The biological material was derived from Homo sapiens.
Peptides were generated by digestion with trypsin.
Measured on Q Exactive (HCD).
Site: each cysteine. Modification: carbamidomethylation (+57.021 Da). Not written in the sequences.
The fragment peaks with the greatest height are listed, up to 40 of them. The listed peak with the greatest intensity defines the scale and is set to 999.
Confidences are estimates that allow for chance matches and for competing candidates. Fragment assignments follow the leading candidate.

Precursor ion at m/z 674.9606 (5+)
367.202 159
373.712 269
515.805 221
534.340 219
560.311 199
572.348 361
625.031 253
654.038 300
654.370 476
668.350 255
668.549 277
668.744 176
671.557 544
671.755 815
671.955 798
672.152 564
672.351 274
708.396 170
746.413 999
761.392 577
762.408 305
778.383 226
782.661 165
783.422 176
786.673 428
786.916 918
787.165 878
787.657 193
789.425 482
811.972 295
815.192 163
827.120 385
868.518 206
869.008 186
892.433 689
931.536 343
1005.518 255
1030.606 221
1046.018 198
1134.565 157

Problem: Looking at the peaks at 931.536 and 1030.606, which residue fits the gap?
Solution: It works out to 99.070, which fits valine (V) (residue mass 99.068).

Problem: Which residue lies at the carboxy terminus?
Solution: R = arginine.

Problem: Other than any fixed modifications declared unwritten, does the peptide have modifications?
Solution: No, none to report.

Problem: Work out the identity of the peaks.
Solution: 373.712 is y6++, 515.805 is y9++, 534.340 is y4, 572.348 is y10++, 625.031 is y17+++, 654.038 is y18+++, 654.370 is y18+++ isotope, 671.557 is parent-NH3^5, 671.755 is parent-NH3^5 isotope, 671.955 is parent-NH3^5 2nd isotope, 672.152 is parent-NH3^5 3rd isotope, 708.396 is y19+++, 746.413 is y6, 761.392 is b6, 789.425 is y21+++, 811.972 is y15++, 827.120 is y22+++, 868.518 is y16++, 892.433 is b7, 931.536 is y8, 1005.518 is b8, 1030.606 is y9, 1046.018 is b18++, 1134.565 is b9

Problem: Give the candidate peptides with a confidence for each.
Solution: NLYRDVMLENYSHLVSVGHLVGKPDVIFR
Chance of being right: 99%

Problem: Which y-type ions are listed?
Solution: y4, y6, y8, y9, y10, y15, y16, y17, y18, y19, y21 and y22.